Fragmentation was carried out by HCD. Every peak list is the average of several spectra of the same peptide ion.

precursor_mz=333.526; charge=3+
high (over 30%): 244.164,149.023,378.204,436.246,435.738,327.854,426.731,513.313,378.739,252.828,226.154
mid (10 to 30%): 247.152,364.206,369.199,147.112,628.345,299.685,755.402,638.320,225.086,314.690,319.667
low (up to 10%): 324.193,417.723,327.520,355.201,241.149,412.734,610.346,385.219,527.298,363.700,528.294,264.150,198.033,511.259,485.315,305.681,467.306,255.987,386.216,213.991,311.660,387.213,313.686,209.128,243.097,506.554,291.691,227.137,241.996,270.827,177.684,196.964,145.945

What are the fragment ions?
147.112 y(1) +K; 244.164 y(2) +P; 314.690 y(5) 2+ +RVE; 378.739 y(6) 2+ +K; 252.828 y(6) 3+; 243.097 b(2) +V(fo)D; 264.150 b(4) 2+ +KR; 313.686 b(5) 2+ +V; 755.402 b(6) +E; 378.204 b(6) 2+; 426.731 b(7) 2+ +P; 226.154 y(2)-H2O; 227.137 y(2)-NH3; 355.201 y(3)-H2O; 225.086 b(2)-H2O; 369.199 b(6)-H2O 2+; 417.723 b(7)-H2O 2+; 327.520 prec-H2O 3+; 385.219 internal-RVE; 513.313 internal-KRVE

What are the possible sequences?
{"V(fo)DKRVEPK": 0.99}